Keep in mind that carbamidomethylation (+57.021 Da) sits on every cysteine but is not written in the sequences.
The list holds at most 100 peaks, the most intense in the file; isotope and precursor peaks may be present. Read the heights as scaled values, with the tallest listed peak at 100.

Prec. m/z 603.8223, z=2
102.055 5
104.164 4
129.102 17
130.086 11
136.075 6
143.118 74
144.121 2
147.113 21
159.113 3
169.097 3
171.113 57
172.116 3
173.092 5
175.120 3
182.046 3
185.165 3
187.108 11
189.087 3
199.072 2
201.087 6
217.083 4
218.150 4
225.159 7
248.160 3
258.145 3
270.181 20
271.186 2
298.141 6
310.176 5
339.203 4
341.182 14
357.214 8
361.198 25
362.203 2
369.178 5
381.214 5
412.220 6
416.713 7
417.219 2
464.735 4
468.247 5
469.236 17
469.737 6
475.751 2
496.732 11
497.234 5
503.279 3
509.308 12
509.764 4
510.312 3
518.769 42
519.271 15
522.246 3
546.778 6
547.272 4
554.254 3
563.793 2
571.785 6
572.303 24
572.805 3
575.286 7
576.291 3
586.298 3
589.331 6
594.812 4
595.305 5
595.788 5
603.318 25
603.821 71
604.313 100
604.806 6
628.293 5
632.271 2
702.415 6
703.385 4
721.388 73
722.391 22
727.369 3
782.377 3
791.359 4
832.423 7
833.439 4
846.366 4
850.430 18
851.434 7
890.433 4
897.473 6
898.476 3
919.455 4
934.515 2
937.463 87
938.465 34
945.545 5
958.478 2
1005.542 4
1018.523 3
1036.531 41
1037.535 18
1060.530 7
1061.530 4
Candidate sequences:
1. GIVSEPDKAYK	secure
Modifications: none | Molecular formula: C54H87N13O18 | Monoisotopic mass: 1205.6292 Da | Error: +0.7 ppm | Intensity explained: 72% | Backbone bonds with an ion: 8 of 10 | Precursor neutral mass: 1205.630 Da
Ion assignments:
  102.055 imm. E
  129.102 y1-H2O
  130.086 y1-NH3
  136.075 imm. Y
  143.118 a2
  144.121 a2 iso1
  147.113 y1
  159.113 internal-VS-CO
  169.097 internal-VS-H2O
  171.113 b2
  172.116 b2 iso1
  187.108 internal-VS
  189.087 internal-SE-CO
  199.072 internal-SE-H2O
  217.083 internal-SE
  270.181 b3
  271.186 b3 iso1
  310.176 y2
  339.203 b4-H2O
  341.182 internal-PDK
  357.214 b4
  361.198 y6^2+
  381.214 y3
  412.220 internal-PDKA
  416.713 y7-H2O^2+
  417.219 y7-H2O^2+ iso1
  468.247 b5-H2O
  469.236 y8^2+
  469.737 y8^2+ iso1
  509.308 y4
  509.764 y9-H2O^2+
  510.312 y4 iso1
  518.769 y9^2+
  519.271 y9^2+ iso1
  575.286 internal-PDKAY
  576.291 internal-PDKAY iso1
  594.812 prec-H2O^2+
  595.305 prec-NH3^2+
  603.821 prec^2+
  721.388 y6
  722.391 y6 iso1
  832.423 y7-H2O
  850.430 y7
  851.434 y7 iso1
  897.473 b9
  898.476 b9 iso1
  919.455 y8-H2O
  937.463 y8
  938.465 y8 iso1
  1018.523 y9-H2O
  1036.531 y9
  1037.535 y9 iso1
  1060.530 b10
  1061.530 b10 iso1

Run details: For digestion, trypsin was used. Spectra from Orbitrap Exploris 480, fragmentation method HCD.